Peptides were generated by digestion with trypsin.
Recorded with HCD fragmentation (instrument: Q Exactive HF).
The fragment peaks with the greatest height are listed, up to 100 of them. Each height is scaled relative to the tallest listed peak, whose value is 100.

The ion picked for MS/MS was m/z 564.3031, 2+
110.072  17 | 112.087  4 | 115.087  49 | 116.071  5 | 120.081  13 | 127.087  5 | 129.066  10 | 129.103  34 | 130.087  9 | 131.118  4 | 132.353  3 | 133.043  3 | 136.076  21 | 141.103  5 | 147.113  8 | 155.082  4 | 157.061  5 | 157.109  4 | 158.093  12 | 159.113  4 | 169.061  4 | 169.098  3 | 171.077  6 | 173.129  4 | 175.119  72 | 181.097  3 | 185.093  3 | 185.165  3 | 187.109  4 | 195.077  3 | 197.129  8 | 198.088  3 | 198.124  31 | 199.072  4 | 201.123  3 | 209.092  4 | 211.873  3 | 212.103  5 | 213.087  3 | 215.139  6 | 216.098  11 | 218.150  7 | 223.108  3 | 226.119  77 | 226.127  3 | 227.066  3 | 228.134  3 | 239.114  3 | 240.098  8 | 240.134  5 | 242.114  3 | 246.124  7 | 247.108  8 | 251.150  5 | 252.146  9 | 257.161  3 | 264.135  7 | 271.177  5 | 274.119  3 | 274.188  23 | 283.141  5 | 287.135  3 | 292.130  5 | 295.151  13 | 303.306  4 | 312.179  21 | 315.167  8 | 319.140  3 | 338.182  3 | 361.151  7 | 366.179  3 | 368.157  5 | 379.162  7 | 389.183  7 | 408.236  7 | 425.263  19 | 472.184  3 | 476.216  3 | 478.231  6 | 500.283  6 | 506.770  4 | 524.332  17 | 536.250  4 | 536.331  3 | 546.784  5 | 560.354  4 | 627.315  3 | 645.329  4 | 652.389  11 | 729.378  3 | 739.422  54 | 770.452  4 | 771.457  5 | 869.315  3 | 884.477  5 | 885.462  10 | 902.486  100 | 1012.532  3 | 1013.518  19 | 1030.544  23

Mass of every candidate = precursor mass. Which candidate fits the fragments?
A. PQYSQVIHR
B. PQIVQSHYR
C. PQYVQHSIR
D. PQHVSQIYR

Answer: A, PQYSQVIHR. b and y ions matched to peaks: 11 for A, 5 for B, 6 for C and 5 for D.

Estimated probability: 99%
What each peak is:
110.072 → Imm-H
112.087 → Imm-R-NH3
136.076 → Imm-Y
157.109 → y1-H2O
158.093 → y1-NH3
175.119 → y1
198.088 → internal SQ-H2O
198.124 → a2
209.092 → b2-NH3
216.098 → internal SQ
226.119 → b2
228.134 → internal QV
251.150 → internal IH
264.135 → internal QY-CO
292.130 → internal QY
295.151 → y2-NH3
312.179 → y2
315.167 → internal SQV
361.151 → internal QYS-H2O
379.162 → internal QYS
389.183 → b3
408.236 → y3-NH3
425.263 → y3
476.216 → b4
478.231 → internal YSQV
506.770 → y8-H2O^2
524.332 → y4
652.389 → y5
739.422 → y6
884.477 → y7-H2O
885.462 → y7-NH3
902.486 → y7
1012.532 → y8-H2O
1013.518 → y8-NH3
1030.544 → y8